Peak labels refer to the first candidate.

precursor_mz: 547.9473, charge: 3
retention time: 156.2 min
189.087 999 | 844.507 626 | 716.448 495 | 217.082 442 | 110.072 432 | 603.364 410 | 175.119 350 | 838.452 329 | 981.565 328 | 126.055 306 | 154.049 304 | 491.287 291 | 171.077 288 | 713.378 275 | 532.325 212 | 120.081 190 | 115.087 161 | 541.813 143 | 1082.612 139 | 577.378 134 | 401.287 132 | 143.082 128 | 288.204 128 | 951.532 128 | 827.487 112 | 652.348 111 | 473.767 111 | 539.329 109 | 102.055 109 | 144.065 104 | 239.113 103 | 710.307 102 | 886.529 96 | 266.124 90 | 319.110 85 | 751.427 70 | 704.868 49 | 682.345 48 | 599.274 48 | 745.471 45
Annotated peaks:
imm E 102.055
imm H 110.072
y1 175.119
a2 189.087
b2 217.082
int. TH 239.113
int. HQ 266.124
y2 288.204
y3 401.287
y8++ 491.287
y4 532.325
y9++ 541.813
y5 603.364
y12-NH3++ 704.868
y12++ 713.378
y6 716.448
y7-NH3 827.487
y7 844.507
y8 981.565
y9 1082.612
Interpretation: SEDDLTHQLAMIIR, high
Mods: none | Elemental formula: C69H116N20O24S | Matched intensity: 67% | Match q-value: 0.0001 | Precursor neutral mass: 1640.820 Da | Order taken from the database: S1-E2, D3-L5

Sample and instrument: enzyme=trypsin. Mass spectrometer: Q Exactive.